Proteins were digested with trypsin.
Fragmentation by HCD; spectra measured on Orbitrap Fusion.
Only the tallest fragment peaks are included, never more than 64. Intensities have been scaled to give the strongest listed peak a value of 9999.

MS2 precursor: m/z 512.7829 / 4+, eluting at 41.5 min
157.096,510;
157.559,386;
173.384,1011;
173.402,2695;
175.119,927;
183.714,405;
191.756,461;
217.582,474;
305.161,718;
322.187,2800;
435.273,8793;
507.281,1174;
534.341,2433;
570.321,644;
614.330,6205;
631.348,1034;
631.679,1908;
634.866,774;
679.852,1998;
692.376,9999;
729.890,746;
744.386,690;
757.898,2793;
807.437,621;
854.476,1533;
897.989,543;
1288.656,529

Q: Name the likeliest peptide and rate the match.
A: {"GVPSPVRHPELVDMVIFR": "99%"}

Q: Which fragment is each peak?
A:
* 692.38 = b13²⁺
* 435.27 = y3
* 322.19 = y2
* 757.90 = b14²⁺
* 534.34 = y4
* 631.68 = y16³⁺ iso1
* 854.48 = y14²⁺
* 631.35 = y16³⁺
* 175.12 = y1
* 634.87 = b12²⁺
* 305.16 = y2-NH3
* 807.44 = b15²⁺
* 897.99 = y15²⁺
* 157.10 = b2

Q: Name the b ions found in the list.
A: b2, b12, b13, b14 and b15.